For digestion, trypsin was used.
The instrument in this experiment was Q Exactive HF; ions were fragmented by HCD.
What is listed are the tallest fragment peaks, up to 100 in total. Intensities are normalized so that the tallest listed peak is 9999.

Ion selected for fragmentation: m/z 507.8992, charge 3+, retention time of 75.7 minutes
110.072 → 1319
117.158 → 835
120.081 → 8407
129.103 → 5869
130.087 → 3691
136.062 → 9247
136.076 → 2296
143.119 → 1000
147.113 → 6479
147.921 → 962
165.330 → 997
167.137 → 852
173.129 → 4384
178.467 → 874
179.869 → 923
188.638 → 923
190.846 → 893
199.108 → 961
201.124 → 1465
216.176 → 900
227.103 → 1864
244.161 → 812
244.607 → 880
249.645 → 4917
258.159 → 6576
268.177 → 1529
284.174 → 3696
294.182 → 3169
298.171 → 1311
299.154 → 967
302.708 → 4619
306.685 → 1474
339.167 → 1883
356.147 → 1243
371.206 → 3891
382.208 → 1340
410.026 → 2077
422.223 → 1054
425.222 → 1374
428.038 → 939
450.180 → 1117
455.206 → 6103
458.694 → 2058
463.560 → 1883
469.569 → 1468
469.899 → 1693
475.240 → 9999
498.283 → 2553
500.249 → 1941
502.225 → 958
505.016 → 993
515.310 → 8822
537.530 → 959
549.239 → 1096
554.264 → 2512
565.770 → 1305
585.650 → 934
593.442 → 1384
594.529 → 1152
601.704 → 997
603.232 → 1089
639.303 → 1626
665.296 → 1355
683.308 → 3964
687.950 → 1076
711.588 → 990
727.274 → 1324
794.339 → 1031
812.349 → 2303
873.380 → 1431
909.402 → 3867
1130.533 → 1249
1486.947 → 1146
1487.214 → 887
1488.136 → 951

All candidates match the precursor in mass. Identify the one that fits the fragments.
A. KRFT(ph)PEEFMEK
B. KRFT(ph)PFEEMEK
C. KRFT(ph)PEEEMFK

C, peptide KRFT(ph)PEEEMFK. Matched b and y ions: 6 for A, 4 for B and 9 for C.

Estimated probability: 99%
Interpreted peaks: 120.081 -> imm. F | 129.103 -> y1-H2O | 130.087 -> y1-NH3 | 147.113 -> y1 | 199.108 -> int. PE-CO | 227.103 -> int. PE | 258.159 -> b4-H3PO4^2 | 268.177 -> b2-NH3 | 294.182 -> y2 | 306.685 -> b5-H3PO4^2 | 356.147 -> int. PEE | 371.206 -> b6-H3PO4^2 | 425.222 -> y3 | 455.206 -> y7^2 | 475.240 -> parent-H3PO4^3 | 500.249 -> b8-H3PO4^2 | 502.225 -> parent-NH3^3 | 515.310 -> b4-H3PO4 | 549.239 -> b8^2 | 554.264 -> y4 | 565.770 -> b9-H3PO4^2 | 639.303 -> b10-H3PO4^2 | 665.296 -> y5-H2O | 683.308 -> y5 | 794.339 -> y6-H2O | 812.349 -> y6 | 909.402 -> y7 | 1130.533 -> b9-H3PO4